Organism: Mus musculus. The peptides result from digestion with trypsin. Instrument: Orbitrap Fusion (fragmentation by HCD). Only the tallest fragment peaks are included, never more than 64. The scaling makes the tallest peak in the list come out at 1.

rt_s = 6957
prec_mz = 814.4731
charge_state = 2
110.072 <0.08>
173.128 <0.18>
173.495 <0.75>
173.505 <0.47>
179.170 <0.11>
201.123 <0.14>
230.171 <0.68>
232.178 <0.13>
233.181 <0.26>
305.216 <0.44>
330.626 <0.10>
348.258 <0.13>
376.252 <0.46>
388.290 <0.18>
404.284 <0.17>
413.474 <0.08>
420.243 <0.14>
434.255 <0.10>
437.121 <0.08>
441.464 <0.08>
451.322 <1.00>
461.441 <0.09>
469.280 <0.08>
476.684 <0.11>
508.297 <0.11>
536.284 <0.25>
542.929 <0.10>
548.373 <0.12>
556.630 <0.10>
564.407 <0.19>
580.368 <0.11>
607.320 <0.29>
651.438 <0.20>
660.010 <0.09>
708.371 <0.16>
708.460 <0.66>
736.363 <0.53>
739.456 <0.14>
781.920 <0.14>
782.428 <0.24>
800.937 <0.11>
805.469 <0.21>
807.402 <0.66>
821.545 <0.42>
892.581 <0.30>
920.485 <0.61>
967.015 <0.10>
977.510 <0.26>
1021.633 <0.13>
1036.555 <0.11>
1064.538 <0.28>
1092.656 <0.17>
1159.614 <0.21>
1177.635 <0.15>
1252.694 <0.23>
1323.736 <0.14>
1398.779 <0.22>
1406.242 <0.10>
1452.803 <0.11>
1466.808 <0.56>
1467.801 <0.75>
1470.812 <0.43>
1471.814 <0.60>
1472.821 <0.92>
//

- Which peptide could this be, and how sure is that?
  {"[+304.2071]-AC[+57.0215]AEALGSLK[+304.2071]": 0.99}

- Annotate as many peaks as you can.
  451.322: y1
708.460: y4
807.402: b5
920.485: b6
736.363: b4
376.252: b1
305.216: cleaved tag
821.545: y5
892.581: y6
607.320: b3
1064.538: b8
977.510: b7
536.284: b2
1252.694: y9
805.469: p-H2O^2
1159.614: b9-H2O
651.438: y3
564.407: y2
173.128: internal SL-CO
1092.656: y8
708.371: a4
1177.635: b9
201.123: internal SL
348.258: a1
1021.633: y7